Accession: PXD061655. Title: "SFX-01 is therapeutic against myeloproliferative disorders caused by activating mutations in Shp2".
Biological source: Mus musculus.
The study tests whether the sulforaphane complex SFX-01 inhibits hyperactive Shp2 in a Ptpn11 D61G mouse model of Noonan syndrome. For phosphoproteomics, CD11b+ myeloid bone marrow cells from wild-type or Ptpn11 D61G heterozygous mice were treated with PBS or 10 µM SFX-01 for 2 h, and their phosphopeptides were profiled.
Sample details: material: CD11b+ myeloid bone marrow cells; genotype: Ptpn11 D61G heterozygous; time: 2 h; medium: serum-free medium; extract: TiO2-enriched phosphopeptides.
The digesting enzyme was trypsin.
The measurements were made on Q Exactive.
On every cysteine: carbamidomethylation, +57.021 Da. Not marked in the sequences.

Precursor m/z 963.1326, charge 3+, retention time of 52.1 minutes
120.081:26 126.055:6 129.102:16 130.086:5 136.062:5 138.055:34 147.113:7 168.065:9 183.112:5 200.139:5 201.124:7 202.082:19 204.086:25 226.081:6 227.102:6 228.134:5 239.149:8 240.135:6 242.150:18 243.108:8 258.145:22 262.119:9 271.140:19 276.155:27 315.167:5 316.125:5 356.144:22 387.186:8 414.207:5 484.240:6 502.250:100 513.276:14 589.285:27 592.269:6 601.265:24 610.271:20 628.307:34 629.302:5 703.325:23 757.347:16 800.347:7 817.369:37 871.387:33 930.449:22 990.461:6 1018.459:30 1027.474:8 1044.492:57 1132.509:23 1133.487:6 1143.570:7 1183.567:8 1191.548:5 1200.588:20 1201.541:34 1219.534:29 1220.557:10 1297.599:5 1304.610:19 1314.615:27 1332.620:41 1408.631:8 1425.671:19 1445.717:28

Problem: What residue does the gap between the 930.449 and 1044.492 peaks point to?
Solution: The spacing comes out at 114.043. That corresponds to asparagine (N), residue mass 114.043.

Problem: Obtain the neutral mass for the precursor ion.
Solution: 2886.376 Da, calculated as (m/z − 1.00728) × 3.

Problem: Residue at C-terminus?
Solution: That is lysine (K).

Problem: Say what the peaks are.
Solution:
* 120.081 = b2-NH3++
* 129.102 = y1-H2O
* 130.086 = y1-NH3
* 147.113 = y1
* 183.112 = int. SL-H2O
* 200.139 = int. NL-CO
* 201.124 = int. SL
* 202.082 = int. NS
* 227.102 = int. PE
* 228.134 = int. NL
* 239.149 = b2-NH3
* 242.150 = int. LQ
* 243.108 = int. QN
* 258.145 = y2-H2O
* 262.119 = int. NF
* 271.140 = int. NGV
* 276.155 = y2
* 315.167 = int. NSL
* 316.125 = int. NNS
* 356.144 = int. PEE
* 387.186 = y3-H2O
* 414.207 = int. RQE
* 484.240 = y4-H2O
* 502.250 = y4
* 513.276 = b4
* 589.285 = y5
* 601.265 = b10-H2O++
* 610.271 = b10++
* 628.307 = b5
* 703.325 = y6
* 757.347 = b6
* 800.347 = y7-NH3
* 817.369 = y7
* 871.387 = b7
* 930.449 = y8
* 990.461 = a8
* 1018.459 = b8
* 1027.474 = y9-NH3
* 1044.492 = y9
* 1132.509 = b9
* 1143.570 = y10
* 1183.567 = y11-NH3
* 1200.588 = y11
* 1201.541 = b10-H2O
* 1219.534 = b10
* 1297.599 = y12-NH3
* 1314.615 = y12
* 1332.620 = b11
* 1425.671 = y13-NH3
* 1445.717 = b12

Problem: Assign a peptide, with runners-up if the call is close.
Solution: {"VRQEDENFNSLLQNGVNLNNSPEEK": "99%"}